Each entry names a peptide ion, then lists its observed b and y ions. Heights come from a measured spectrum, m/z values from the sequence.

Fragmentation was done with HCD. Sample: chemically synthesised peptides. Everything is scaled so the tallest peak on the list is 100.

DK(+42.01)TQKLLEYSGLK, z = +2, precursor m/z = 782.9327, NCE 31
> (147.113) 46 [y1]
> (260.197) 21 [y2]
> (286.140) 86 [b2]
> (317.218) 35 [y3]
> (378.716) 1 [b6^2]
> (387.187) 53 [b3]
> (404.250) 45 [y4]
> (435.258) 1 [b7^2]
> (499.779) 4 [b8^2]
> (515.246) 11 [b4]
> (525.813) 9 [y9^2]
> (567.314) 57 [y5]
> (589.843) 4 [y10^2]
> (640.366) 36 [y11^2]
> (643.341) 7 [b5]
> (653.338) 3 [b11^2]
> (696.356) 53 [y6]
> (725.419) 59 [y12^2]
> (756.425) 38 [b6]
> (809.440) 72 [y7]
> (869.509) 22 [b7]
> (922.524) 100 [y8]
> (998.552) 25 [b8]
> (1050.619) 71 [y9]
> (1178.678) 38 [y10]
> (1248.647) 5 [b10]
> (1279.726) 55 [y11]
> (1305.668) 15 [b11]
> (1418.753) 7 [b12]

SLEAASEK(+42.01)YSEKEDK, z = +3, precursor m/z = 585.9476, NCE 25
> (201.123) 17 [b2]
> (262.140) 2 [y2]
> (330.166) 4 [b3]
> (401.203) 2 [b4]
> (534.764) 2 [y8^2]
> (599.285) 3 [y9^2]
> (642.801) 13 [y10^2]
> (678.320) 17 [y11^2]
> (713.838) 36 [y12^2]
> (735.352) 2 [y6]
> (778.360) 100 [y13^2]
> (834.902) 1 [y14^2]
> (898.415) 2 [y7]
> (1068.521) 1 [y8]

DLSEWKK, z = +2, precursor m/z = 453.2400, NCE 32
> (147.113) 8 [y1]
> (229.118) 22 [b2]
> (275.208) 17 [y2]
> (316.150) 2 [b3]
> (339.184) 8 [y5^2]
> (395.727) 10 [y6^2]
> (461.287) 22 [y3]
> (590.330) 12 [y4]
> (677.362) 100 [y5]
> (790.446) 1 [y6]

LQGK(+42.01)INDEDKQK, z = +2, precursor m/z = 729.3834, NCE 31
> (147.113) 27 [y1]
> (242.150) 61 [b2]
> (275.171) 10 [y2]
> (403.266) 13 [y3]
> (469.277) 27 [b4]
> (608.812) 36 [y10^2]
> (647.336) 11 [y5]
> (762.363) 11 [y6]
> (876.406) 51 [y7]
> (989.490) 47 [y8]
> (1159.595) 10 [y9]
> (1216.617) 100 [y10]

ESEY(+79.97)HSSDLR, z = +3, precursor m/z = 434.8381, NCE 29
> (175.119) 13 [y1]
> (217.082) 3 [b2]
> (288.203) 100 [y2]
> (357.680) 11 [y6^2]
> (403.230) 11 [y3]
> (479.195) 29 [y7^2]
> (490.262) 12 [y4]
> (543.716) 13 [y8^2]
> (577.294) 31 [y5]
> (587.232) 15 [y9^2]
> (714.353) 6 [y6]